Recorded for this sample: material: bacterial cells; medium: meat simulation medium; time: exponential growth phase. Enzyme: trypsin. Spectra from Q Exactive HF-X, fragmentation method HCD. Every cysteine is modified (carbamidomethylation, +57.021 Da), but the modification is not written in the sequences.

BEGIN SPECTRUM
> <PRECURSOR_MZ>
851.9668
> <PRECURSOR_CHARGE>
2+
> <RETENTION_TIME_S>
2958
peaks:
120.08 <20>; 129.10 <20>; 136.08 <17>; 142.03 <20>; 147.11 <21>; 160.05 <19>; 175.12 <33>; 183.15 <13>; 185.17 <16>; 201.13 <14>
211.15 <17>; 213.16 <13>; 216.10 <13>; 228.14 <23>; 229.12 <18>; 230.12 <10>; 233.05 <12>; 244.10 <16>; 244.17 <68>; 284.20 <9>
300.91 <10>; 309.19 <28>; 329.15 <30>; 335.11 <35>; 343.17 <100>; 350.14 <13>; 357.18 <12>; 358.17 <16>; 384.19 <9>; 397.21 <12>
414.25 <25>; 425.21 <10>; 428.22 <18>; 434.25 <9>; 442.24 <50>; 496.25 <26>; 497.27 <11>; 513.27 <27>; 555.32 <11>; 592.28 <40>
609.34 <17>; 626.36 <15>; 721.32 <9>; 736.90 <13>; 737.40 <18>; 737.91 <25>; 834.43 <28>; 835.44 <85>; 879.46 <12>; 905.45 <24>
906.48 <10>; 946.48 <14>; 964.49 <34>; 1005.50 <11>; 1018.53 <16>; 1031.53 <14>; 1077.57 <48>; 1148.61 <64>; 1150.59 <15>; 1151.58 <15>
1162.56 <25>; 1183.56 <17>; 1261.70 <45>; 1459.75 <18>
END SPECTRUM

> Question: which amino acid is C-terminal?
K = lysine.

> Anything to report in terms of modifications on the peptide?
No modification to report.

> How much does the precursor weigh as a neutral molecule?
The expression (m/z − 1.00728) × 2 evaluates to 1701.919 Da.

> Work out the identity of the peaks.
147.11 -> y1+, 244.17 -> y2+, 496.25 -> y4+, 609.34 -> y5+, 835.44 -> y7+, 964.49 -> y8+, 1077.57 -> y9+, 1148.61 -> y10+, 1261.70 -> y11+, 228.14 -> b2+, 343.17 -> b3+, 442.24 -> b4+, 555.32 -> b5+, 626.36 -> b6+, 1459.75 -> b13+, 129.10 -> y1-H2O+, 946.48 -> y8-H2O+, 425.21 -> b4-NH3+, 185.17 -> int VL-CO, 213.16 -> int VL, 284.20 -> int VLA, 329.15 -> int NDV, 592.28 -> int PEIHD

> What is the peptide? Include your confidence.
INDVLALEPEIHDPK [almost certain]

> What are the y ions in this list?
y1, y2, y4, y5, y7, y8, y9, y10 and y11.

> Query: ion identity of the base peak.
The signal at m/z 343.17 corresponds to b3+, namely the first 3 residues (IND), charge 1+.

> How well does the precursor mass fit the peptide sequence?
With a calculated m/z of 851.9542, the error comes to +14.8 ppm.

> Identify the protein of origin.
ABC transporter ATP-binding protein (CNY62_03795, A0A1D2LNX3, Brochothrix thermosphacta), residues 306 to 320.